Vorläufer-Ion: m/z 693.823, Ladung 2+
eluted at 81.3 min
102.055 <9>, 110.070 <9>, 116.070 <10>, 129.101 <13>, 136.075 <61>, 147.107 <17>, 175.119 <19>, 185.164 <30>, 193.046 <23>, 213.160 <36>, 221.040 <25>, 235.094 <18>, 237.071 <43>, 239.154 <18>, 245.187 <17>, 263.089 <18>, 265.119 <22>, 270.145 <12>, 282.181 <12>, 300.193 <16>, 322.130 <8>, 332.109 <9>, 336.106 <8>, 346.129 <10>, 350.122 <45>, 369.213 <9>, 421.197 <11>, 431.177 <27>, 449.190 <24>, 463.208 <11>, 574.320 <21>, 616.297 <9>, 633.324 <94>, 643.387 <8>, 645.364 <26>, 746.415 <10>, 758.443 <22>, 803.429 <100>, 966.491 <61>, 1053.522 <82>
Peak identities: 175.12 = y1 +R, 633.32 = y5, 746.42 = y6 +I, 803.43 = y7 +G, 966.49 = y8 +Y, 1053.52 = y9 +S, 221.04 = b2 +AC[Methylthio], 616.30 = y5-NH3, 193.05 = a2, 185.16 = int VL-CO, 213.16 = int VL, 235.09 = int C[Methylthio]L-CO, 263.09 = int C[Methylthio]L, 332.11 = int C[Methylthio]LS-H2O, 346.13 = int PC[Methylthio]V, 350.12 = int C[Methylthio]LS, 136.08 = imm(Y)
Matches:
1) AC[Methylthio]LSYGIPC[Methylthio]VLR | 99%
Molecular formula: C59H99N15O15S4 | Calculated mass: 1385.6328 Da | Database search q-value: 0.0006 | Precursor neutral mass: 1385.631 Da

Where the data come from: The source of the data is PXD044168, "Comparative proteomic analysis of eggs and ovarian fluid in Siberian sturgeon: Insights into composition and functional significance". The specimen is from Acipenser baerii. The digesting enzyme was trypsin. Instrument used: Orbitrap Exploris 480.